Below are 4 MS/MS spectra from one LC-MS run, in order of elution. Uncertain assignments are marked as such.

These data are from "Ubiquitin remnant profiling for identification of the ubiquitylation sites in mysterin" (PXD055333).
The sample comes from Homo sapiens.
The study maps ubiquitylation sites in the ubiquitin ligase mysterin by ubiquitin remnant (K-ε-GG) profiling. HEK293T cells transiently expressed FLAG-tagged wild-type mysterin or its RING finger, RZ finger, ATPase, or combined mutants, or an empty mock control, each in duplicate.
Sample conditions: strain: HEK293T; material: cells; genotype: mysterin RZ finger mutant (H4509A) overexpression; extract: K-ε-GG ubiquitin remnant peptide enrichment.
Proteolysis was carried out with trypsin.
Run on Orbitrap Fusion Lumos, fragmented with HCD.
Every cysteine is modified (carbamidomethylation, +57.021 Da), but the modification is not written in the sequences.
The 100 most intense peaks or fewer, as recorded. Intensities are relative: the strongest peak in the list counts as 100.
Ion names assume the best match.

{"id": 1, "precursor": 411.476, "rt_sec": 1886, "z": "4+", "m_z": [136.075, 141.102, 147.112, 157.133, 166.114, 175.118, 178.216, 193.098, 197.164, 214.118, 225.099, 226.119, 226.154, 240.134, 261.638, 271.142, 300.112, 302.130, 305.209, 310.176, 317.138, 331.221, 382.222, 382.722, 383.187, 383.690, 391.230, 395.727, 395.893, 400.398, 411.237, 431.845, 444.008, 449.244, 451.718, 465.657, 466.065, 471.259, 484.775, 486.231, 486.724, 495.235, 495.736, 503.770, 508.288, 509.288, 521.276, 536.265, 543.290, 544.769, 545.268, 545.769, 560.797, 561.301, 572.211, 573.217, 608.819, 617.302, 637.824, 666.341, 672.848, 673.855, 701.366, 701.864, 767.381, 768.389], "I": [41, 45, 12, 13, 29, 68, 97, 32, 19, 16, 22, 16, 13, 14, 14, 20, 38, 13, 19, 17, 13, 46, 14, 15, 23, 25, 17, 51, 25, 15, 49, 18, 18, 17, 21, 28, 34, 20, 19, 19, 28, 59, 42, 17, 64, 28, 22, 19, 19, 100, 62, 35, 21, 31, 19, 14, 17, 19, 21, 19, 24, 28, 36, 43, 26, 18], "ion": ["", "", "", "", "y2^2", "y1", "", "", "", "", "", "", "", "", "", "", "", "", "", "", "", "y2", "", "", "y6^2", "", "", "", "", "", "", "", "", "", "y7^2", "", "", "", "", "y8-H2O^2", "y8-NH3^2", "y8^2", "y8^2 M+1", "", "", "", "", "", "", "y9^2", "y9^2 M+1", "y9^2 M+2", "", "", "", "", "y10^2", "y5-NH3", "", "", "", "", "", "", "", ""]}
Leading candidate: K(+114.04)LAKVSHMTSDRR (85%); else KLAK(+114.04)VSHMTSDRR (15%)
Explained intensity: 30% | Backbone bonds with an ion: 7 of 12

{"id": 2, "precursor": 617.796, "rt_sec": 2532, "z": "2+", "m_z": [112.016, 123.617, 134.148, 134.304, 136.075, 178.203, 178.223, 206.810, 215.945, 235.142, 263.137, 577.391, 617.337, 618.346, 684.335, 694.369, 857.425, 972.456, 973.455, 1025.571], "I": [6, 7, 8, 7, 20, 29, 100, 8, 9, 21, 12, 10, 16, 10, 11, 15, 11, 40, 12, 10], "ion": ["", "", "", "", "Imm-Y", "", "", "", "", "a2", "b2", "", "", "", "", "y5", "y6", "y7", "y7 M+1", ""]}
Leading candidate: YVDYGGYK(+114.04)R (90%)
Explained intensity: 36% | Backbone bonds with an ion: 3 of 8

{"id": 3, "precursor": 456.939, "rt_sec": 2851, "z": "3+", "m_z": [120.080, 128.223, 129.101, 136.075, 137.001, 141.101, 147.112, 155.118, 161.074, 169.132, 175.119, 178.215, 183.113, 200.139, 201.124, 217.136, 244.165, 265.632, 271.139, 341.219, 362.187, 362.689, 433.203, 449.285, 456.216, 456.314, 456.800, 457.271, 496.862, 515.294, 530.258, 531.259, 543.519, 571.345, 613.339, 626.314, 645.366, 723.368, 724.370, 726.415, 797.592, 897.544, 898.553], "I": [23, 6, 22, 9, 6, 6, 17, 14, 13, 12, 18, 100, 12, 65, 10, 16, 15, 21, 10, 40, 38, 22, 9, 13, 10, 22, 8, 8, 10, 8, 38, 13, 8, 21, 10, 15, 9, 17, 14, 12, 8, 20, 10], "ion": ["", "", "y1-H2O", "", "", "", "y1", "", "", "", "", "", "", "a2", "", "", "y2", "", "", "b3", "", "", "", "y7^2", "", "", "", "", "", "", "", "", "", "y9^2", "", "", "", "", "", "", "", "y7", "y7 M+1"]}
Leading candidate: NILMSK(+114.04)VKPPK (50%); else NILMSKVK(+114.04)PPK (50%)

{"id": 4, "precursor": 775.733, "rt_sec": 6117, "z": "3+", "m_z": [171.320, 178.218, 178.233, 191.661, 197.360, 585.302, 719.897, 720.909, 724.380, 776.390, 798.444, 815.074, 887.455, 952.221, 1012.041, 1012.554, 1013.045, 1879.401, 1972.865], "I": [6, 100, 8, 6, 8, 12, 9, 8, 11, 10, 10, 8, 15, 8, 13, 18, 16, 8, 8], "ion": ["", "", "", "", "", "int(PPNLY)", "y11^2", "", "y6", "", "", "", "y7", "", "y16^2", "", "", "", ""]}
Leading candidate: (+42.01)-MEPPNLYPVK(+114.04)LYVYDLSK (60%); else anything else (40%)